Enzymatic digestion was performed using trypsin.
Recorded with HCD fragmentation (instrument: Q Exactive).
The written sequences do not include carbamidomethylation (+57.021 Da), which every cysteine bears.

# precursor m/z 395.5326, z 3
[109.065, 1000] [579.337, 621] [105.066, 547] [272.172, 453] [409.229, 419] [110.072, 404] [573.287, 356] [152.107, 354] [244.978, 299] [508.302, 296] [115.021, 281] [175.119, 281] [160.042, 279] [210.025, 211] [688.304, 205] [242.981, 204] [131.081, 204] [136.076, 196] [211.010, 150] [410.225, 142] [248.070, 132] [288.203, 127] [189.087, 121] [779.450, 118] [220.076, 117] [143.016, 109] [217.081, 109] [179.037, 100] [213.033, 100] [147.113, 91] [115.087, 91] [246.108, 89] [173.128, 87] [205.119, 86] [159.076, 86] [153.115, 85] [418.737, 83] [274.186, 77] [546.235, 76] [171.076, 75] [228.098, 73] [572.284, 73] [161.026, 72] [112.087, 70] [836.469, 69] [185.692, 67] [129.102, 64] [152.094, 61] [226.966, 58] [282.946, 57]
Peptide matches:
1. SCTGSLAVHPR (prob. 99%)
Mods: only the fixed ones
Formula: C48H81N17O16S
Calculated monoisotopic mass: 1183.5768 Da
Share of listed intensity explained: 36%
Bond coverage: 8 of 10
Precursor neutral mass: 1183.576 Da
Identified fragments:
110.072: imm. H
112.087: imm. R-NH3
175.119: y1
205.119: y3^2
220.076: a2
228.098: int(TGS-H2O)
246.108: int(TGS)
248.070: b2
272.172: y2
409.229: y3
410.225: y8-NH3^2
418.737: y8^2
508.302: y4
579.337: y5
779.450: y7
836.469: y8